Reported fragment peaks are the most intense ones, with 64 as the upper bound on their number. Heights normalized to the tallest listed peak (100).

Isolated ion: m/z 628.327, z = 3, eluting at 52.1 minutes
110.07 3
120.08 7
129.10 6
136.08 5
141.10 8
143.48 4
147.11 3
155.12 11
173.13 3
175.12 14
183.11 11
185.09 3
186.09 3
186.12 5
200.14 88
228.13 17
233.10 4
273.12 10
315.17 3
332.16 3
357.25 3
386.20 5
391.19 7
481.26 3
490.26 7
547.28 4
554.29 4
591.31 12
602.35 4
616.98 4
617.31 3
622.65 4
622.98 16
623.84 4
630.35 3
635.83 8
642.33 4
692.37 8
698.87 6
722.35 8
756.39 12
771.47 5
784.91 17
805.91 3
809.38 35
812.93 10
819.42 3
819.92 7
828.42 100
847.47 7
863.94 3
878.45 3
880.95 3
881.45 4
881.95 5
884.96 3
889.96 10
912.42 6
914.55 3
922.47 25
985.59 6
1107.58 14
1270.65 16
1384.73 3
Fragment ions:
m/z 175.12: y(1) +R
m/z 391.19: y(3) +TD
m/z 490.26: y(4) +V
m/z 591.31: y(5) +T
m/z 722.35: y(6) +M
m/z 809.38: y(7) +S
m/z 922.47: y(8) +I
m/z 1107.58: y(9) +K[+57.0215]
m/z 554.29: y(9)++
m/z 1270.65: y(10) +Y
m/z 635.83: y(10)++
m/z 692.37: y(11)++ +I
m/z 784.91: y(13)++ +GQ
m/z 828.42: y(14)++ +S
m/z 884.96: y(15)++ +I
m/z 228.13: b(2) +NI
m/z 315.17: b(3) +S
m/z 481.26: b(8)++
m/z 273.12: y(2)-NH3
m/z 819.42: y(14)-H2O++
m/z 200.14: a(2)
m/z 622.65: precursor-NH3+++
m/z 186.09: int GQ
m/z 233.10: int MT
m/z 386.20: int ISGQ
m/z 136.08: immonium Y
Peptide call: NISGQIYK[+57.0215]ISMTVTDR
Match probability: 0.90
Lower-ranked matches: -
Formula: C80H135N23O27S | Calculated monoisotopic mass: 1881.9618 Da | Bonds covered: 13 of 15 | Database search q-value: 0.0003 | Species: Caenorhabditis elegans | Observed mass: 1881.959 Da | Residues whose order the peaks leave open: G4-Q5, T14-D15

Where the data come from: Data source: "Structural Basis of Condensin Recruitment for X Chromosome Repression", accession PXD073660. Sample species: Caenorhabditis elegans. Sample details: treatment: BS3 cross-linking; dose: 0.5 mM BS3; extract: in-gel trypsin digest of cross-linked bands. Digestion was done with trypsin. The mass spectrometer used for acquisition was Orbitrap Ascend.